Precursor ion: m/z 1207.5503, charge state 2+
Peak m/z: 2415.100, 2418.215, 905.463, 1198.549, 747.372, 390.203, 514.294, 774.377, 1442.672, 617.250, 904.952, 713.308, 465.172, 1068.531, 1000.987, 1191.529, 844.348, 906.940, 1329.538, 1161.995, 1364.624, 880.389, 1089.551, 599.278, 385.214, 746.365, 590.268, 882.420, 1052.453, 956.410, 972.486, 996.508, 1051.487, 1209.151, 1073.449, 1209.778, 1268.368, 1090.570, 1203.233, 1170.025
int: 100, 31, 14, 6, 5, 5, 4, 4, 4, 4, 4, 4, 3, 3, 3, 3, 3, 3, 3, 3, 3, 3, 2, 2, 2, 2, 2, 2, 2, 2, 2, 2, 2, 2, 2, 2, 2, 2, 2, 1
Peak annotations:
m/z 390.203: y3
m/z 880.389: y7
m/z 1051.487: y9
m/z 1329.538: y11
m/z 1442.672: y12
m/z 617.250: b6
m/z 747.372: y6-H2O
m/z 713.308: b7-NH3
m/z 1068.531: b10-NH3
m/z 1198.549: prec-H2O(2+)
Putative peptide: QSEASNLEIIYDGNDFDIDQK - 90%
Monoisotopic mass: 2413.0921 Da
Precursor mass error: -2.5 ppm
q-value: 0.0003
Species: Flavobacterium johnsoniae
Precursor neutral mass: 2413.086 Da
Residues the ladder does not order: Q1-N6, L7-I9, Y11-D12, G13-N14, D15-I18, D19-K21

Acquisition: The biological material was derived from Flavobacterium johnsoniae. Sample details: medium: CYE medium. Peptides were generated by digestion with trypsin. Instrument: timsTOF Pro.